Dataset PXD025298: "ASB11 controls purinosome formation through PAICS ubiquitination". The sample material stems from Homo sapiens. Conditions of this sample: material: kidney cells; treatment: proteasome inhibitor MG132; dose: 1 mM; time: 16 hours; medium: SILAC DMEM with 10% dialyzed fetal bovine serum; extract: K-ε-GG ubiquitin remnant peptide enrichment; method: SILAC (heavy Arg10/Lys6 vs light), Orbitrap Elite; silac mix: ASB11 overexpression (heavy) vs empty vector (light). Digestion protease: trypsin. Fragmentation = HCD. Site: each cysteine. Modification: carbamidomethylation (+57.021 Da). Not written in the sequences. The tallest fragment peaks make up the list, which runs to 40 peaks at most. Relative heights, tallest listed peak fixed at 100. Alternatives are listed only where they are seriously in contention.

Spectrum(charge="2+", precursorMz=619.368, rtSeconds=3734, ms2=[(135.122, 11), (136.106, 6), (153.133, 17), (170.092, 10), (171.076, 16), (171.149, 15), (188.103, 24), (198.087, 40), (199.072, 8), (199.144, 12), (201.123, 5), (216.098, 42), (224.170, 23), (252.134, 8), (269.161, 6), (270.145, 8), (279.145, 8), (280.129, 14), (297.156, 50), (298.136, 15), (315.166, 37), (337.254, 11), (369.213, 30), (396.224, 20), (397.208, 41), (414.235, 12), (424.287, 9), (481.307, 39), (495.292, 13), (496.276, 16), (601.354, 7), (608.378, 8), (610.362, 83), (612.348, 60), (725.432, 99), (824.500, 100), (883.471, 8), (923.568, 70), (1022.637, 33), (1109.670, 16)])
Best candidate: QSVVVLMGSLAK[Label:13C(6)]
ID confidence: high, 99%
PTMs: a heavy SILAC label on K12
Peak identities: y1-H2O at 135.12, y1-NH3 at 136.11, y1 at 153.13, int(VV-CO) at 171.15, a2 at 188.10, b2-H2O at 198.09, b2-NH3 at 199.07, int(VV) at 199.14, int(SL) at 201.12, b2 at 216.10, y2 at 224.17, b3-H2O at 297.16, b3-NH3 at 298.14, b3 at 315.17, y3 at 337.25, b4-H2O at 396.22, b4-NH3 at 397.21, b4 at 414.24, y4 at 424.29, y5 at 481.31, b5-H2O at 495.29, b5-NH3 at 496.28, b6-H2O at 608.38, precursor-H2O++ at 610.36, y6 at 612.35, y7 at 725.43, y8 at 824.50, b9-H2O at 883.47, y9 at 923.57, y10 at 1022.64, y11 at 1109.67